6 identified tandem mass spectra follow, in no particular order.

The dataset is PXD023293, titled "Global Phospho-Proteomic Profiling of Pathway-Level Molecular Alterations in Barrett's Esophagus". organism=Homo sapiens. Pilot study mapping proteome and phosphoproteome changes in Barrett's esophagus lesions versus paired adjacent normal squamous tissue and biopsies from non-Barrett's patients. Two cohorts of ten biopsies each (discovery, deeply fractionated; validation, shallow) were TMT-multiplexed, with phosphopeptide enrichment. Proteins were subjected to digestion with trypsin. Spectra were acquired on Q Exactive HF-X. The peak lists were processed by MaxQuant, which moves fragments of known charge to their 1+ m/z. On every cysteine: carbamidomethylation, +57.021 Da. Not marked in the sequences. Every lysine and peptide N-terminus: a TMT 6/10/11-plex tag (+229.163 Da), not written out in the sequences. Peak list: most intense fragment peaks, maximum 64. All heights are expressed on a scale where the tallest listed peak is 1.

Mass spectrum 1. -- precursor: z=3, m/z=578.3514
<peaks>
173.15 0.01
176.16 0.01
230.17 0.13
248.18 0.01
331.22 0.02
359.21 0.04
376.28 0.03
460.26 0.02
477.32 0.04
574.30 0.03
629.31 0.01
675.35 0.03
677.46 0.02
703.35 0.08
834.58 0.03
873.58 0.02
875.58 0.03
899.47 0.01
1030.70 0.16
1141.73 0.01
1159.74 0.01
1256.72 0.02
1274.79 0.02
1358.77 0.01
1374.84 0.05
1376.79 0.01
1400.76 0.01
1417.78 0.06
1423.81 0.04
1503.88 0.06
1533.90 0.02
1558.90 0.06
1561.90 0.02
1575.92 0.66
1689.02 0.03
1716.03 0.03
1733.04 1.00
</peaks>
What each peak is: 376.28 [y(1)]; 477.32 [y(2)]; 834.58 [y(3)]; 1030.70 [y(5)]; 1159.74 [y(6)]; 1374.84 [y(8)]; 359.21 [b(1)]; 460.26 [b(2)]; 574.30 [b(3)]; 703.35 [b(4)]; 899.47 [b(6)]; 1256.72 [b(7)]; 1141.73 [y(6)-18]; 331.22 [a(1)]; 675.35 [a(4)]; 1733.04 [prec]; 230.17 [whole tag]
Top hit: ETNEPVKTK
Estimated confidence: very high, 99%
Chemical formula: C68[13C]12H136N15[15N]3O23; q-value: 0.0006

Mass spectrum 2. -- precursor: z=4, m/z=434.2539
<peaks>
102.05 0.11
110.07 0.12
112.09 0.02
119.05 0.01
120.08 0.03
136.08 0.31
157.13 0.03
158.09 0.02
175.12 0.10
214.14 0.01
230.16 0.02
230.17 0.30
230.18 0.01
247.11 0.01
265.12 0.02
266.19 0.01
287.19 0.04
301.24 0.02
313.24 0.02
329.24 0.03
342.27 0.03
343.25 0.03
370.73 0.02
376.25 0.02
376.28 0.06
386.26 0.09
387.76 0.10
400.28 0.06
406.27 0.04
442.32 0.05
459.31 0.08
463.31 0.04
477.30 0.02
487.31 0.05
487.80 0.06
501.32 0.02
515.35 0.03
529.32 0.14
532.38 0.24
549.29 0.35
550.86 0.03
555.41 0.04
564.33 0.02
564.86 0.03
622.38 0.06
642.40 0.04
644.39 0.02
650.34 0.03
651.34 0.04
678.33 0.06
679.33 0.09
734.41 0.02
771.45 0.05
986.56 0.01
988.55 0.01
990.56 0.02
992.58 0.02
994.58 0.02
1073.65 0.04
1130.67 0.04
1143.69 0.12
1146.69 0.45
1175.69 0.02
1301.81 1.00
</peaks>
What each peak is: 376.28 [y(1)]; 463.31 [y(2)]; 343.25 [b(1)]; 442.32 [b(2)]; 555.41 [b(3)]; 386.26 [b(5)-18^2]; 102.05 [imm(E)]; 110.07 [imm(H)]; 230.17 [whole tag]
Top hit: IVLHPDTEHSK
Estimated confidence: high, 90%
Chemical formula: C72[13C]8H130N18[15N]2O22; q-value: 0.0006

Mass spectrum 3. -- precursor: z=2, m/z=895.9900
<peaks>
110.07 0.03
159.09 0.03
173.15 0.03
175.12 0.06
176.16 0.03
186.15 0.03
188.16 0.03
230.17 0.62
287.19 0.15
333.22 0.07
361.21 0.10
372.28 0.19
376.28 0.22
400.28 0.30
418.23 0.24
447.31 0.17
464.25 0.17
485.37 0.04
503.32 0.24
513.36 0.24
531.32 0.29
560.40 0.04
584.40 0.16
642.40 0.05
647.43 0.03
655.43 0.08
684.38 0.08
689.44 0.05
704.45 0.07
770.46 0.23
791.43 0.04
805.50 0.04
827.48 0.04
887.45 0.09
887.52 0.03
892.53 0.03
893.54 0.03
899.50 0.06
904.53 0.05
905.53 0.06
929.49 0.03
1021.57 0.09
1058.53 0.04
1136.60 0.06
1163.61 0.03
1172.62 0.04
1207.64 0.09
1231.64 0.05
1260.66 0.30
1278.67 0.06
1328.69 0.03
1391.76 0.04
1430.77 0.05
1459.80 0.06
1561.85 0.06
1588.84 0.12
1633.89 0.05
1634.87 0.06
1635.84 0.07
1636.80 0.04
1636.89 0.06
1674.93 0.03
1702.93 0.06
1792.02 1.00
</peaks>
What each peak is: 689.44 [y(4)]; 904.53 [y(6)]; 1163.61 [y(9)]; 1260.66 [y(10)]; 1430.77 [y(12)]; 361.21 [b(1)]; 418.23 [b(2)]; 531.32 [b(3)]; 887.45 [b(7)]; 1459.80 [b(10)]; 1588.84 [b(11)]; 333.22 [a(1)]; 503.32 [a(3)]; 230.17 [whole tag]
Top hit: MGLPGSDSQKELA
Estimated confidence: very high, 99%
Chemical formula: C71[13C]8H133N17[15N]2O25S; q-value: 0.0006

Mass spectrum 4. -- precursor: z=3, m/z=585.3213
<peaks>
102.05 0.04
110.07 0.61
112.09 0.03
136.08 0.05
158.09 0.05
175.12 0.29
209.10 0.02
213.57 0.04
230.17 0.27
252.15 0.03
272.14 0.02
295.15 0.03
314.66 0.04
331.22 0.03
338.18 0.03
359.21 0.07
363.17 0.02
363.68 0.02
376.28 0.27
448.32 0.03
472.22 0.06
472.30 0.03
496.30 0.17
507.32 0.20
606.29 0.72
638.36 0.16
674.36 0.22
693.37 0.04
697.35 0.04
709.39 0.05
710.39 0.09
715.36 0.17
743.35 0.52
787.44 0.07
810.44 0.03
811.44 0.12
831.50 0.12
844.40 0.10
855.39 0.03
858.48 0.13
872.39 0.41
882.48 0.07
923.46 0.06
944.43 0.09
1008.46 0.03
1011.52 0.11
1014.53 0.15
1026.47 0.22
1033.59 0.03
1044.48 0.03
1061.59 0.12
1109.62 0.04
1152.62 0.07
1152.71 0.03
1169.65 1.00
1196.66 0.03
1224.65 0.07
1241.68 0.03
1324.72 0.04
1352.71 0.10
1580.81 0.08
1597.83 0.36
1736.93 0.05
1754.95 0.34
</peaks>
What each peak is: 175.12 [y(1)]; 693.37 [y(5)]; 923.46 [y(7)]; 359.21 [b(1)]; 831.50 [b(3)]; 1061.59 [b(5)]; 1224.65 [b(6)]; 1352.71 [b(7)]; 158.09 [y(1)-17]; 272.14 [y(2)-17]; 331.22 [a(1)]; 1033.59 [a(5)]; 1196.66 [a(6)]; 1324.72 [a(7)]; 102.05 [imm(E)]; 112.09 [imm(R-17)]; 136.08 [imm(Y)]; 230.17 [whole tag]
Top hit: EKDTEYQLNR
Estimated confidence: high, 90%
Chemical formula: C70[13C]8H126N18[15N]2O25; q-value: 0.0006

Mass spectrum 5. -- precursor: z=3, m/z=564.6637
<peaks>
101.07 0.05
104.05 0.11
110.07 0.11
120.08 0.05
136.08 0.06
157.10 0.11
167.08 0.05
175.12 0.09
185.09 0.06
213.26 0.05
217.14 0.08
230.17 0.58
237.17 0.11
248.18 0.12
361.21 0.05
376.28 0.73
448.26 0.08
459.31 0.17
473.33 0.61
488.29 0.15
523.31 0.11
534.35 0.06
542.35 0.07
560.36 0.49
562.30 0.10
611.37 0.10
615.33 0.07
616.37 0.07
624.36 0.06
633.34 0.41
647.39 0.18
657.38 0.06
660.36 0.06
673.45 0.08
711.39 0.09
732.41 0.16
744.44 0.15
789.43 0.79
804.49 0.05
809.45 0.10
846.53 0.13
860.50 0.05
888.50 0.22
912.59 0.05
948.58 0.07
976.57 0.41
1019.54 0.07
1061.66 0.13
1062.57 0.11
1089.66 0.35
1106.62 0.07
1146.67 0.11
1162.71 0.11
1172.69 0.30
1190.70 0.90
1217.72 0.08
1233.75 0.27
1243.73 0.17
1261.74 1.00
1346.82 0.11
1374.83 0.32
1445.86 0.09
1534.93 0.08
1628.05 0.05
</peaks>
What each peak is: 376.28 [y(1)]; 473.33 [y(2)]; 237.17 [y(2)^2]; 560.36 [y(3)]; 673.45 [y(4)]; 804.49 [y(5)]; 616.37 [y(10)^2]; 562.30 [b(4)]; 633.34 [b(5)]; 732.41 [b(6)]; 789.43 [b(7)]; 888.50 [b(8)]; 1019.54 [b(9)]; 542.35 [y(3)-18]; 615.33 [b(5)-18]; 860.50 [a(8)]; 104.05 [imm(M)]; 230.17 [whole tag]
Top hit: SGSTAVGVMISPK
Estimated confidence: very high, 99%
Chemical formula: C68[13C]8H132N16[15N]2O22S; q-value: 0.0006

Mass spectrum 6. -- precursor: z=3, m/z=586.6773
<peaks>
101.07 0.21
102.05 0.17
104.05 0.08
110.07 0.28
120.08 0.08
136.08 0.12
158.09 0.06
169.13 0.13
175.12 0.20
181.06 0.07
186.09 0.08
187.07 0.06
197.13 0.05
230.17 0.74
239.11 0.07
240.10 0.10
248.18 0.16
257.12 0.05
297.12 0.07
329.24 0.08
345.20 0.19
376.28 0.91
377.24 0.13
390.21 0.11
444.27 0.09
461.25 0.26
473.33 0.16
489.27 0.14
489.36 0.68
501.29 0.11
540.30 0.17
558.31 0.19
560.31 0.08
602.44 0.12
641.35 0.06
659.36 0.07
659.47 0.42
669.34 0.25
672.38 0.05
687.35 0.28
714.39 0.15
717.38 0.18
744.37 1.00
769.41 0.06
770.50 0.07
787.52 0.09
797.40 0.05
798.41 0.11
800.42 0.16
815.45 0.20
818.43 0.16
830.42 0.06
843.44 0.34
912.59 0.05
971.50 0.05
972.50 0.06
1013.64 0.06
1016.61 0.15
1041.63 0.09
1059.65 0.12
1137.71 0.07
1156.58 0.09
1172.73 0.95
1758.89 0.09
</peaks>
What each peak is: 376.28 [y(1)]; 489.36 [y(2)]; 602.44 [y(3)]; 659.47 [y(4)]; 787.52 [y(5)]; 345.20 [b(1)]; 444.27 [b(2)]; 501.29 [b(3)]; 558.31 [b(4)]; 687.35 [b(5)]; 744.37 [b(6)]; 843.44 [b(7)]; 971.50 [b(8)]; 1156.58 [b(10)]; 770.50 [y(5)-17]; 540.30 [b(4)-18]; 669.34 [b(5)-18]; 659.36 [a(5)]; 815.45 [a(7)]; 158.09 [internal QG-28]; 186.09 [internal QG]; 187.07 [internal GE]; 257.12 [internal QQ]; 101.07 [imm(Q)]; 102.05 [imm(E)]; 230.17 [whole tag]
Top hit: DVGGEGVQQGLLK
Estimated confidence: very high, 99%
Chemical formula: C71[13C]8H134N18[15N]2O24; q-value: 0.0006